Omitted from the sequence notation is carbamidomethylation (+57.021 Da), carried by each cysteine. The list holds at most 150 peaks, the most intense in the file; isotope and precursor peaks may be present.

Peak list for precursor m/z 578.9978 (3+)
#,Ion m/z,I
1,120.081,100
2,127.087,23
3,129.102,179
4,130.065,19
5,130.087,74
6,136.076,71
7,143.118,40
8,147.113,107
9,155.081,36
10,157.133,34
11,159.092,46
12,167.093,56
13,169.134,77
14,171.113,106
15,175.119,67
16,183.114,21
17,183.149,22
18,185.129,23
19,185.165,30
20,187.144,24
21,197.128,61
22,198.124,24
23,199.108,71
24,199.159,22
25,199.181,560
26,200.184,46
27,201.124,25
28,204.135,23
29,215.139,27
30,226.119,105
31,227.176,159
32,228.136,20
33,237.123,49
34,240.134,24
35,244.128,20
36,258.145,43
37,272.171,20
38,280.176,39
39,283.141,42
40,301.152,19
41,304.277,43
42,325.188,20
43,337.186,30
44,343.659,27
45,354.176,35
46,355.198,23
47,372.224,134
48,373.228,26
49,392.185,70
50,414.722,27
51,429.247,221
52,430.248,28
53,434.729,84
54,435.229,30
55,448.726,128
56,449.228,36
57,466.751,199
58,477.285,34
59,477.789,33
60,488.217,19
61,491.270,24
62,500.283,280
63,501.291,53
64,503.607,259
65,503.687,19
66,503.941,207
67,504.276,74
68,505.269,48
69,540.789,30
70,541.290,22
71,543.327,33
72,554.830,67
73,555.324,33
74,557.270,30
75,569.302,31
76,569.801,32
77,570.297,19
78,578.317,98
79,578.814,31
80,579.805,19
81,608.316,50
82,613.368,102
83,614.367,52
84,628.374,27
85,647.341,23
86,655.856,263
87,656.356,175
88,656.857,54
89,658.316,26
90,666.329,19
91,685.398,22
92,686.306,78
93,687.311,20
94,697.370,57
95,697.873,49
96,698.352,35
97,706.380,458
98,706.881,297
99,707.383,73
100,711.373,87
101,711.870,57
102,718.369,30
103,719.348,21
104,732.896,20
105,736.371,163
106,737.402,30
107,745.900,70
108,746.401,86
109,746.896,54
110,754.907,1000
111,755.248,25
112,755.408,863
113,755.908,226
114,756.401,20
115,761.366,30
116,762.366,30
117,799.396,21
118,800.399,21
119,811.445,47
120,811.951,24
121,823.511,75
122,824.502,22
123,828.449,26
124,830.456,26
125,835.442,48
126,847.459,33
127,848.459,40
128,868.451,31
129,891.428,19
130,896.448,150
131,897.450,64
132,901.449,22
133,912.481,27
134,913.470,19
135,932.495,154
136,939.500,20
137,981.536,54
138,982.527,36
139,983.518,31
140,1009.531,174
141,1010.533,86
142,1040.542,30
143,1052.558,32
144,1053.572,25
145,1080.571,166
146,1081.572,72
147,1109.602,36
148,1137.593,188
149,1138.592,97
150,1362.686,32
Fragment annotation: 754.91 = y(14)++; 755.41 = y(14)++ isotope; 199.18 = a(2)+; 706.38 = y(13)++; 706.88 = y(13)++ isotope; 500.28 = y(5)+; 655.86 = y(12)++; 503.61 = y(14)+++; 755.91 = y(14)++ 2nd isotope; 429.25 = y(4)+; 503.94 = y(14)+++ isotope; 129.10 = y(1)-H2O+; 656.36 = y(12)++ isotope; 1009.53 = b(9)+; 227.18 = b(2)+; 372.22 = y(3)+; 147.11 = y(1)+; 171.11 = PT-CO internal; 226.12 = PQ internal; 613.37 = y(6)+; 746.40 = y(14)-NH3++; 1010.53 = b(9)+ isotope; 686.31 = PTSDRE internal; 823.51 = y(8)+; 504.28 = y(14)+++ 2nd isotope; 130.09 = y(1)-NH3+; 707.38 = y(13)++ 2nd isotope; 199.11 = PT internal; 745.90 = y(14)-H2O++; 554.83 = y(10)++; 697.37 = y(13)-H2O++; 746.90 = y(14)-NH3++ isotope; 656.86 = y(12)++ 2nd isotope; 981.54 = a(9)+; 501.29 = y(5)+ isotope; 614.37 = y(6)+ isotope; 697.87 = y(13)-H2O++ isotope; 505.27 = b(9)++; 811.45 = y(15)++; 200.18 = a(2)+ isotope; 258.15 = y(2)-NH3+; 283.14 = GPQ internal; 155.08 = GP internal; 354.18 = AGPQ internal; 157.13 = IA-CO internal; 557.27 = PTSDR internal; 430.25 = y(4)+ isotope; 912.48 = b(8)+; 373.23 = y(3)+ isotope; 198.12 = PQ-CO internal; 811.95 = y(15)++ isotope; 185.13 = IA internal; 127.09 = GP-CO internal; 355.20 = y(3)-NH3+; 647.34 = y(12)-NH3++; 687.31 = PTSDRE internal isotope
Suggested sequence: ILPTSDREPLIAGPQK - 99%
Molecular formula: C77H131N21O24 | Theoretical neutral mass: 1733.9676 Da | Bonds covered: 12 of 15 | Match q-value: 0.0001 | Source protein: Rhoptry protein ROP15 (TGGT1_211290, S7UKJ6) | Location: 163-178 | Neutral mass: 1733.972 Da

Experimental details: Species: Toxoplasma gondii GT1. The study characterises Daughter Cell Scaffold proteins (DCS1, DCS2, PP2A-B2/DCS3) needed for cytokinetic abscission in Toxoplasma gondii tachyzoites. HA-tagged auxin-degradable strains and the parental Tir1 strain were used in anti-HA co-immunoprecipitations, with input and bound fractions analysed by mass spectrometry to find interacting partners. Proteins were digested with trypsin. Acquired on Q Exactive.